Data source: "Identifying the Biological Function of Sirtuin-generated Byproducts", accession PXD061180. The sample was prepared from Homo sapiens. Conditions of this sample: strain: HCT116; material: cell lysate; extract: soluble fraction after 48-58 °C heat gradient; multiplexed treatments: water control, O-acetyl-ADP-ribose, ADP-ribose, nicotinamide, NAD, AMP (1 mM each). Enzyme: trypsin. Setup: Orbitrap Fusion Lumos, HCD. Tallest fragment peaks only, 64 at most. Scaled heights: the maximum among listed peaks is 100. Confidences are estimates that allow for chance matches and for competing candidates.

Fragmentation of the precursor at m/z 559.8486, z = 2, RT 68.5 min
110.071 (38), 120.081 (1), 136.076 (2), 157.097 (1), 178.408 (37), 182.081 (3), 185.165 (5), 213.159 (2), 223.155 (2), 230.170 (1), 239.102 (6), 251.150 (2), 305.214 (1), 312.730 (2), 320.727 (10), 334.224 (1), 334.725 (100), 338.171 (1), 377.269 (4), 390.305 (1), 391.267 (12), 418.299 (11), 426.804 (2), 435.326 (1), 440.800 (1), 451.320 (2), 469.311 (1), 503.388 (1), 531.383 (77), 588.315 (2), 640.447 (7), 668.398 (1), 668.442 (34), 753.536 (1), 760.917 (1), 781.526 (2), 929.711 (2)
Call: (tmtpro)-LLHIVGY
How sure: 99%
Elemental formula: C48[13C]7H88N10[15N]2O12 | Monoisotopic mass: 1117.6820 Da | Error: +0.6 ppm | Share of listed intensity explained: 56% | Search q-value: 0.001 | Protein's organism: Homo sapiens | Specificity: one end was not made by the enzyme | Residues whose order the peaks leave open: none
Labelled peaks:
110.071 38 immonium H
120.081 1 ?
136.076 2 immonium Y
157.097 1 int. VG
178.408 37 ?
182.081 3 y1
185.165 5 int. IV-28
213.159 2 int. IV
223.155 2 int. LH-28
230.170 1 ?
239.102 6 y2
251.150 2 int. LH
305.214 1 whole tag
312.730 2 ?
320.727 10 ?
334.224 1 ?
334.725 100 ?
338.171 1 y3
377.269 4 ?
390.305 1 a1
391.267 12 b4(2+)
418.299 11 b1
426.804 2 ?
435.326 1 ?
440.800 1 b5(2+)
451.320 2 ?
469.311 1 b6(2+)
503.388 1 a2
531.383 77 b2
588.315 2 y5
640.447 7 a3
668.398 1 ?
668.442 34 b3
753.536 1 a4
760.917 1 ?
781.526 2 b4
929.711 2 ?